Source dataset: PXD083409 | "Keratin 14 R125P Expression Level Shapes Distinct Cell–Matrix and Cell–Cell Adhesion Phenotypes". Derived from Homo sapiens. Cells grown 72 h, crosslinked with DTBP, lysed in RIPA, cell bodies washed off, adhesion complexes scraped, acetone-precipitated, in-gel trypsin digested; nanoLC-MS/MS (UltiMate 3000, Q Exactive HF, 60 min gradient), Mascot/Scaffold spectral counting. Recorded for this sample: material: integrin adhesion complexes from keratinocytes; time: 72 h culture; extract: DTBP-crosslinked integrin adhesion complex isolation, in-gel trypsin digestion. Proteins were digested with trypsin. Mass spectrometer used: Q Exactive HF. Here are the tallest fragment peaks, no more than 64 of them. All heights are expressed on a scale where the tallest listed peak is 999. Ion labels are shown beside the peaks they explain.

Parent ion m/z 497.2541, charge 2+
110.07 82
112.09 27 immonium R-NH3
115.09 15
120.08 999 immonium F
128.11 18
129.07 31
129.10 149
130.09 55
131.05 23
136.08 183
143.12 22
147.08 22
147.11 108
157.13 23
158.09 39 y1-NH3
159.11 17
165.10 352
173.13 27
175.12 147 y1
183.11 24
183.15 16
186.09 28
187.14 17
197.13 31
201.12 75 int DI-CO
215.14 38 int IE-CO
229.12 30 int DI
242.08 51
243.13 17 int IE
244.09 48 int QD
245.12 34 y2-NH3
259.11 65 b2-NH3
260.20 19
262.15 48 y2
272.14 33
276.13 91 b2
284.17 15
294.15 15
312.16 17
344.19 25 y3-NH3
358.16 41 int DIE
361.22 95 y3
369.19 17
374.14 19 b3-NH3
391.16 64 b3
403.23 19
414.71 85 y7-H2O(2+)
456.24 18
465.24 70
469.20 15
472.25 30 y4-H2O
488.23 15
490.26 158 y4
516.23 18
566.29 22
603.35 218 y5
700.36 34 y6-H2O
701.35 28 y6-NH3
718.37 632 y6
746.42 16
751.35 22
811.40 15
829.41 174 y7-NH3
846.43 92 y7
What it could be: {"FQDIEVSR": "firm"}
Chemical formula: C43H68N12O15
Calculated monoisotopic mass: 992.4927 Da
Explained intensity: 67%
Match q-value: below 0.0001
Species: Homo sapiens
Precursor neutral mass: 992.494 Da
Order taken from the database: none